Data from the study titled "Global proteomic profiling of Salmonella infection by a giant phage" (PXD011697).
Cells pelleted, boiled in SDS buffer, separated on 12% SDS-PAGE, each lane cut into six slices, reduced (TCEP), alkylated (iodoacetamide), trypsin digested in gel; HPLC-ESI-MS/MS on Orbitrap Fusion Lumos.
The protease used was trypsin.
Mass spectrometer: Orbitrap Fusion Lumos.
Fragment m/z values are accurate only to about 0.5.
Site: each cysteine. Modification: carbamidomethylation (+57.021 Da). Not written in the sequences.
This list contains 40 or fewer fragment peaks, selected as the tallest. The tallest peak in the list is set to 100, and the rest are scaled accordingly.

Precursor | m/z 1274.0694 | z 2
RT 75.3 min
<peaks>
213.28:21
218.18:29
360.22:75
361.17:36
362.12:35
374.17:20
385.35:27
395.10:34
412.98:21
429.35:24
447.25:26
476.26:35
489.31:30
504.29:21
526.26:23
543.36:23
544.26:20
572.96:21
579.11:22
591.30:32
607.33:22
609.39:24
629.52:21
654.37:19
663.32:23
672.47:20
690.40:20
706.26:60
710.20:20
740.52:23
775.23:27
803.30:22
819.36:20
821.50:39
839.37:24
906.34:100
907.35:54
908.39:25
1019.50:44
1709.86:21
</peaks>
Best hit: LVM[+15.9949]SCMTPATDGTFISIDDEEAK
How sure: 98%
Chemical formula: C106H171N25O41S3
Mass error: +0.6 ppm
Bonds covered: 13 of 22
Neutral mass: 2546.124 Da
Stretches of unproven order: L1-V2, M6-T7, P8-D11, G12-F14, A22-K23
Peak assignments: 218.18 y2, 476.26 y4, 591.30 y5, 706.26 y6, 819.36 y7, 906.34 y8, 1019.50 y9, 663.32 y12++, 213.28 b2, 360.22 b3, 447.25 b4, 607.33 b5, 839.37 b7, 429.35 b4-H2O, 821.50 b7-H2O, 907.35 y8 13C